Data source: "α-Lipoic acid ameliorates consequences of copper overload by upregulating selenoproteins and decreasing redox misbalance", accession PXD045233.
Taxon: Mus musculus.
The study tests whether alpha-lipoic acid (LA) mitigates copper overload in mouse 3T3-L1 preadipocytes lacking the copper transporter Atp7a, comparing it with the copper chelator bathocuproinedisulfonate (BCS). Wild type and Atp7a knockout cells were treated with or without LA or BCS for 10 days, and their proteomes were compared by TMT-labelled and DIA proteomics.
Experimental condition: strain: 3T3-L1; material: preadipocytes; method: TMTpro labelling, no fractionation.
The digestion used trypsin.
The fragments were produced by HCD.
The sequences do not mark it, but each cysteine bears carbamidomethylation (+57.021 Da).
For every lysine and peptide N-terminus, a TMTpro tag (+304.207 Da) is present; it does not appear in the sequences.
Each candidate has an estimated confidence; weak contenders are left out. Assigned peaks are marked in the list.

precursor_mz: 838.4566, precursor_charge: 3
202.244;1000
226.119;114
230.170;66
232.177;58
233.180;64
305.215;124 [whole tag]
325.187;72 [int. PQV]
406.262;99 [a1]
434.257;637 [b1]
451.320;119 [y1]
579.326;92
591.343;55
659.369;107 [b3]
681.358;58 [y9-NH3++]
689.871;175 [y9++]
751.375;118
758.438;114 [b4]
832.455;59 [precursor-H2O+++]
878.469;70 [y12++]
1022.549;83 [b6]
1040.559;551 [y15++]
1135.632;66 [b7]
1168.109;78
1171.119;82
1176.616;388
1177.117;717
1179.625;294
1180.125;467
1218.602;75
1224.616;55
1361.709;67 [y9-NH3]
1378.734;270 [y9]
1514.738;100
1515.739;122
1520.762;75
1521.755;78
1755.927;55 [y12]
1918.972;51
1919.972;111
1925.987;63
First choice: EPQVYTLPPSREEMTK [highly likely]
Mods: only the fixed ones
Matched intensity: 39%
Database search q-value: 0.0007